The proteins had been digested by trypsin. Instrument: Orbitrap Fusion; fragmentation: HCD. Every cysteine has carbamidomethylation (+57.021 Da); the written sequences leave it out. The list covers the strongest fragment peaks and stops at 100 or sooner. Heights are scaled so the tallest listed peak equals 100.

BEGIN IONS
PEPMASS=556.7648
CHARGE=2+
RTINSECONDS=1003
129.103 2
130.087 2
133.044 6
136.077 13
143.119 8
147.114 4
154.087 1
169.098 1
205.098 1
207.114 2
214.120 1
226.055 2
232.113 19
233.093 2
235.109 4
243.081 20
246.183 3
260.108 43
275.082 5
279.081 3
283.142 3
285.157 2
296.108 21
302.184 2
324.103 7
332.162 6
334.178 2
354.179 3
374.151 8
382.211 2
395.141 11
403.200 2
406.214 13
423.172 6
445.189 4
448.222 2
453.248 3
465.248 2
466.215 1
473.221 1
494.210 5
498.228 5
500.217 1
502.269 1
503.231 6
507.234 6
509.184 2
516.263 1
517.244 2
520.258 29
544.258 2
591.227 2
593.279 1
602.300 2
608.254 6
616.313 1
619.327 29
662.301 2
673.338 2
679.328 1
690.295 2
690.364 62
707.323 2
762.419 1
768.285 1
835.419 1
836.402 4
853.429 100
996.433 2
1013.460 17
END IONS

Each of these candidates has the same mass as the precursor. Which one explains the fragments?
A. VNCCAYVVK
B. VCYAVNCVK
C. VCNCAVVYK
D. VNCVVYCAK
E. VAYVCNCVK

The peptide is VCYAVNCVK (B).

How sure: 99%
Fragment annotation: y7+ (853.429) | y6+ (690.364) | b2+ (260.108) | y5+ (619.327) | y4+ (520.258) | CY-CO internal (296.108) | a2+ (232.113) | y8+ (1013.460) | Imm-Y (136.077) | y3+ (406.214) | CYA internal (395.141) | VNC internal (374.151) | CY internal (324.103) | y8++ (507.234) | Imm-C(cam) (133.044) | b3+ (423.172) | y4-NH3+ (503.231) | NC internal (275.082) | b4+ (494.210) | y1+ (147.114) | y7-NH3+ (836.402) | YA internal (235.109) | AVNC internal (445.189) | y2+ (246.183) | YAVN internal (448.222) | b6+ (707.323) | YAV internal (334.178) | y5-NH3+ (602.300) | AVN internal (285.157) | y6-NH3+ (673.338) | YA-CO internal (207.114) | b6-NH3+ (690.295) | y8-NH3+ (996.433) | y1-NH3+ (130.087) | y1-H2O+ (129.103) | a6+ (679.328) | a4+ (466.215) | VNCV internal (473.221) | VN internal (214.120) | b5+ (593.279)